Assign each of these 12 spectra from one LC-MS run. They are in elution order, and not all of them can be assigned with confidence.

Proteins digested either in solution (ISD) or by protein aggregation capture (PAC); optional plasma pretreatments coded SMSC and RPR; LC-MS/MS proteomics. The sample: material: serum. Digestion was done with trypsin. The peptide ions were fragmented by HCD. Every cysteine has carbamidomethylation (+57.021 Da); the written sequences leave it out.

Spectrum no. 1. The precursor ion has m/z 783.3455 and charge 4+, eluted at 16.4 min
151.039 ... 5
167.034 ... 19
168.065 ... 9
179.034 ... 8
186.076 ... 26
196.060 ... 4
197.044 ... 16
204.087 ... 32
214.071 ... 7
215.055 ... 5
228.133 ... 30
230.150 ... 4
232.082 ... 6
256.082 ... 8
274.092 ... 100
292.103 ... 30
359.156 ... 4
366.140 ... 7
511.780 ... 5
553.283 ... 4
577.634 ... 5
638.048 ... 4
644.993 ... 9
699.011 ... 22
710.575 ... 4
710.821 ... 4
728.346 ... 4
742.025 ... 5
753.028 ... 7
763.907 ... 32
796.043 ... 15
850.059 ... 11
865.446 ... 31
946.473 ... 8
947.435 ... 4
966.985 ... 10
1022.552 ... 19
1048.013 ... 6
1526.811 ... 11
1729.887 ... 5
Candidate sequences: no peptide assigned

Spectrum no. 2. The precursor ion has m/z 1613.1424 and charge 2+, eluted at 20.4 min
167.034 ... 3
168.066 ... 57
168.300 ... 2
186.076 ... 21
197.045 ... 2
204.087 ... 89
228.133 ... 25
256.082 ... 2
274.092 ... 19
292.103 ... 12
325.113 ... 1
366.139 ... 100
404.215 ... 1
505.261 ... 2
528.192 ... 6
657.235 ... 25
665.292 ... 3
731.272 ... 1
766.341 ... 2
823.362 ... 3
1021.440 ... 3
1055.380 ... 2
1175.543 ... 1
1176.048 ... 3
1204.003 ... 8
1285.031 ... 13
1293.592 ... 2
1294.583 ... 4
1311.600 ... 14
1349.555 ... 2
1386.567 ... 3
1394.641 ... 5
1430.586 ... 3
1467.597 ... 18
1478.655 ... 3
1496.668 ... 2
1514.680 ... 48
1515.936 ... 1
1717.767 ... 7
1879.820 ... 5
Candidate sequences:
- FLNN(+1913.68)GTCTAEGK (90%)
Modifications: an N-glycan of composition HexNAc4Hex5NeuAc1 on N4
Elemental formula: C127H205N21O73S
Assigned peaks:
ox HexNAc-2H2O 168.066
ox HexNAc-H2O 186.076
ox HexNAc 204.087
int LN 228.133
ox NeuAc-H2O 274.092
ox NeuAc 292.103
ox HexHexNAc 366.139
y4 404.215
y5 505.261
ox Hex2HexNAc 528.192
ox HexHexNAcNeuAc 657.235
y6 665.292
y7 766.341
y8 823.362
Y4²⁺ 1021.440
Y0 1311.600
Y1 1514.680
Y2 1717.767
Y3 1879.820

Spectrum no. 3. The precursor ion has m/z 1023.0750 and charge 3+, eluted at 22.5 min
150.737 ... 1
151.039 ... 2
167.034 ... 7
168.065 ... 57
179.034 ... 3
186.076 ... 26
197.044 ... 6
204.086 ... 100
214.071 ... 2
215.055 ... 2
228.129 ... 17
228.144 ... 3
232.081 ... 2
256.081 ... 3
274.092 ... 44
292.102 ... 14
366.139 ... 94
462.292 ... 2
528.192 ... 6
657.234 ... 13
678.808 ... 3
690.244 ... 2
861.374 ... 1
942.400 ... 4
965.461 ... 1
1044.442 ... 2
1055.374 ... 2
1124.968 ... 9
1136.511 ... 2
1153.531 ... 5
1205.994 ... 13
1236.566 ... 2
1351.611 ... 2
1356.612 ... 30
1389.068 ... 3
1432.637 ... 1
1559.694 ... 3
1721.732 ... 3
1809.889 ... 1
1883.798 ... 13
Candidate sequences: unidentified

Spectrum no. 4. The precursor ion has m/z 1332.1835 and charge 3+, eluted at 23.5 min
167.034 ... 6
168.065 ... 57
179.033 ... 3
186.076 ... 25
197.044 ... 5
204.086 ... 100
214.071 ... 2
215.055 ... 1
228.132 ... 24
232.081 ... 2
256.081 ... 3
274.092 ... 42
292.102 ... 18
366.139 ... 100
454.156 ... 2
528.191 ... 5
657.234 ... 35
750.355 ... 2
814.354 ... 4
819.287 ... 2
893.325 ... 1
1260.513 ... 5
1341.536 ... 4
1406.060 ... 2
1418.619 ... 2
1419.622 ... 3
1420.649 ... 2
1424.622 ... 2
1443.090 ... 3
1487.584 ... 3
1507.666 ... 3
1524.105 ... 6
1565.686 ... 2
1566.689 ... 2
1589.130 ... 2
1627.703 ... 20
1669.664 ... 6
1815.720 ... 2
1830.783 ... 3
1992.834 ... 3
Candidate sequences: no confident match

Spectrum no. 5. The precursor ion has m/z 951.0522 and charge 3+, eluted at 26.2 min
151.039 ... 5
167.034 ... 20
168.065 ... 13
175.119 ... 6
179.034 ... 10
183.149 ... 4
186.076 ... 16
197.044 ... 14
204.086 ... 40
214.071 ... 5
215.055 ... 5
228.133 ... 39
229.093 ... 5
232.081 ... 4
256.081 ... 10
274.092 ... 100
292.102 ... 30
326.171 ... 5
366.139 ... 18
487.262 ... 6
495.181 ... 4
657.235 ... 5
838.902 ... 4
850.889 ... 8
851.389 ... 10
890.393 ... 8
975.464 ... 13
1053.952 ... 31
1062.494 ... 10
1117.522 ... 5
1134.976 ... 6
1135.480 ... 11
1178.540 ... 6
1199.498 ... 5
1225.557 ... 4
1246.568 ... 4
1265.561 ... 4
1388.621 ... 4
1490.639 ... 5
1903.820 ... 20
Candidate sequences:
- NNEGTYYSPNYNPQSR, carrying O-linked sugar of composition HexNAc1Hex1NeuAc2 (+947.323 Da) at an undetermined site (90%)
Assigned peaks:
ox HexNAc-2H2O 168.065
y1 175.119
ox HexNAc-H2O 186.076
ox HexNAc 204.086
b2 229.093
ox NeuAc-H2O 274.092
ox NeuAc 292.102
ox HexHexNAc 366.139
y4 487.262
ox HexHexNAcNeuAc 657.235
y8 975.464
Y1²⁺ 1053.952
y9 1062.494
y10 1225.557
y11 1388.621
Y0 1903.820

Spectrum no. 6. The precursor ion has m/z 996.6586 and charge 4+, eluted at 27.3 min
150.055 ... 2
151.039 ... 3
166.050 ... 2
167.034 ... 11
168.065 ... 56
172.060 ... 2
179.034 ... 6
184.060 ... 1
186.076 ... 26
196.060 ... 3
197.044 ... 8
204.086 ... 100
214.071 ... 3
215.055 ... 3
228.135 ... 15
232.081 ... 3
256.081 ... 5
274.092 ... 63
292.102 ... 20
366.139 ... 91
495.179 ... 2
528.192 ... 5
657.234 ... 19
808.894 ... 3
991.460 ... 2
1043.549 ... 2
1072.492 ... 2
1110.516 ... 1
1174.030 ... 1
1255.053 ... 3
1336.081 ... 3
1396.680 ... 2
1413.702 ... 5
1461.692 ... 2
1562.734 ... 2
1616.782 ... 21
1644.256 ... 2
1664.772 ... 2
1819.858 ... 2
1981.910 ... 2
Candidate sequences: none found

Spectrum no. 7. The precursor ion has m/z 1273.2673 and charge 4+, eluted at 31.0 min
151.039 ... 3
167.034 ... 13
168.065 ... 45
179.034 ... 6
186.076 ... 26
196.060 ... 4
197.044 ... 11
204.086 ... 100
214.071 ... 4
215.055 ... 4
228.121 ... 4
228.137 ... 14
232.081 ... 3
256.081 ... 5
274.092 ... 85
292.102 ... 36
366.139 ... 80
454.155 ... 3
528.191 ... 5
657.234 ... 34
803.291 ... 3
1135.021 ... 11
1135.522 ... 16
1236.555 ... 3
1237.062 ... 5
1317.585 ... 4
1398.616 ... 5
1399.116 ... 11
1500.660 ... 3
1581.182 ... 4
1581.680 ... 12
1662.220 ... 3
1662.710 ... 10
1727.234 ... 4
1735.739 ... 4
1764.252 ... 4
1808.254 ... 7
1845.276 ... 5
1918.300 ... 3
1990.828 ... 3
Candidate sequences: unassigned

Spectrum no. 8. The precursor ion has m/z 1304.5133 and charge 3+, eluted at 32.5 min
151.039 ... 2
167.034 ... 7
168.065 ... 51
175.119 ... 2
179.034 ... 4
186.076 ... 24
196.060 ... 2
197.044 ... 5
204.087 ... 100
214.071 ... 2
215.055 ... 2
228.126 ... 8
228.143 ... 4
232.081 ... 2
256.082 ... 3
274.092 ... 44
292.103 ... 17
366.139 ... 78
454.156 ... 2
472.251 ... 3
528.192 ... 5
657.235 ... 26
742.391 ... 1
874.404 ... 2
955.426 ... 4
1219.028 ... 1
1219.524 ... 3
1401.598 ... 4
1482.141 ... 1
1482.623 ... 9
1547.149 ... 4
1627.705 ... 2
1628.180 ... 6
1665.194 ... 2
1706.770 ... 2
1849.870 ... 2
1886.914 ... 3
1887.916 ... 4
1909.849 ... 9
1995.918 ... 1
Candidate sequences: unassigned

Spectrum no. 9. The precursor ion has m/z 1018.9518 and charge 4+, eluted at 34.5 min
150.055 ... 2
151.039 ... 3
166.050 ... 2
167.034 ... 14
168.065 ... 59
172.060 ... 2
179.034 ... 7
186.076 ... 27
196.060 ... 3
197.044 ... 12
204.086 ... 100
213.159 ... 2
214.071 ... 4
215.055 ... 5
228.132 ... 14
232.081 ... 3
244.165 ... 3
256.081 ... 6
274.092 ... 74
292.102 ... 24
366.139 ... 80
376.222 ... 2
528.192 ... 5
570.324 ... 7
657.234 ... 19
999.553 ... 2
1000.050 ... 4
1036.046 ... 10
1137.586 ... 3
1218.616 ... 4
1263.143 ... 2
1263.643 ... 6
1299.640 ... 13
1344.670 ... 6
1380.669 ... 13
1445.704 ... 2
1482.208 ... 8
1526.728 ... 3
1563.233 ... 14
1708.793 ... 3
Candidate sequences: unknown

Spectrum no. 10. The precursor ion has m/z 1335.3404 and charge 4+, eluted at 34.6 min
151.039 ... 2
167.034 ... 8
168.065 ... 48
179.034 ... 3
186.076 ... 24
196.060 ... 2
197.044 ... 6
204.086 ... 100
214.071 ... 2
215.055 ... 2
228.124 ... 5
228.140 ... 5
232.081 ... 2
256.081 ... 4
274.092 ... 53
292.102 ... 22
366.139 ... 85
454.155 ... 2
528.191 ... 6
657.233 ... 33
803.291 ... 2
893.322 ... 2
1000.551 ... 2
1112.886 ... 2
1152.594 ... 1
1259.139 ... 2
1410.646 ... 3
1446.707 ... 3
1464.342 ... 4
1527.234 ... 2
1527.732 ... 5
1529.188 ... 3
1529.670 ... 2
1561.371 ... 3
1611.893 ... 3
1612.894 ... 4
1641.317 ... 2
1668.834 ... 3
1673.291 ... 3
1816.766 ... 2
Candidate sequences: unidentified

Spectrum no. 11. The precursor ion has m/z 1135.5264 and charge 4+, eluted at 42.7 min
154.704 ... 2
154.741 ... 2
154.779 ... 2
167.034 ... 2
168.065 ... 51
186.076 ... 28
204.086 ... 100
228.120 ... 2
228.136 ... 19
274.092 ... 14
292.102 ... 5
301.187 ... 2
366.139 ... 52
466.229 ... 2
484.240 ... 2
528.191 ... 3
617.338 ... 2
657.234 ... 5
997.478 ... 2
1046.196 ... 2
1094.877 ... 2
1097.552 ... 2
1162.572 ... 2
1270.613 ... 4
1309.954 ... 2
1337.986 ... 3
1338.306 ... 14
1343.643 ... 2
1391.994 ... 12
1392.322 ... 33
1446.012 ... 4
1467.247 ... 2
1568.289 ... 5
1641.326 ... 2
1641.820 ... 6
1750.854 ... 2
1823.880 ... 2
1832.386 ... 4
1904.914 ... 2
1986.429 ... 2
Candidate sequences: no reliable match

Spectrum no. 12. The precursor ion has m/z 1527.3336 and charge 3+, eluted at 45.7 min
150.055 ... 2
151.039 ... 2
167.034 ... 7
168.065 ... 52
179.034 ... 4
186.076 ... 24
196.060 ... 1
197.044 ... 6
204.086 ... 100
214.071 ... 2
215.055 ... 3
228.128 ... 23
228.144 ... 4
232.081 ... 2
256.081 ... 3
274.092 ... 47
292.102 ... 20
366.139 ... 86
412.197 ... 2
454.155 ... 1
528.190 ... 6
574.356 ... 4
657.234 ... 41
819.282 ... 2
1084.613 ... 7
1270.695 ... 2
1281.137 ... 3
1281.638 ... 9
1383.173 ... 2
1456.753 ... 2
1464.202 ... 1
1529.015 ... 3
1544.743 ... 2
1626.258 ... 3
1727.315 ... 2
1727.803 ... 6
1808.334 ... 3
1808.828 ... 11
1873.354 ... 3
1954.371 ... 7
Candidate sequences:
- IVGGTNSSWGEWPWQVSLQVK with an N-glycan of about 2222 Da, composition not settled (90%)
Assigned peaks:
ox HexNAc-2H2O 168.065
ox HexNAc-H2O 186.076
ox HexNAc 204.086
ox NeuAc-H2O 274.092
ox NeuAc 292.102
ox HexHexNAc 366.139
int PWQ 412.197
ox Hex2HexNAc 528.190
y5 574.356
ox HexHexNAcNeuAc 657.234
y9 1084.613
y10 1270.695
Y1²⁺ 1281.137
y12 1456.753
Y4²⁺ 1544.743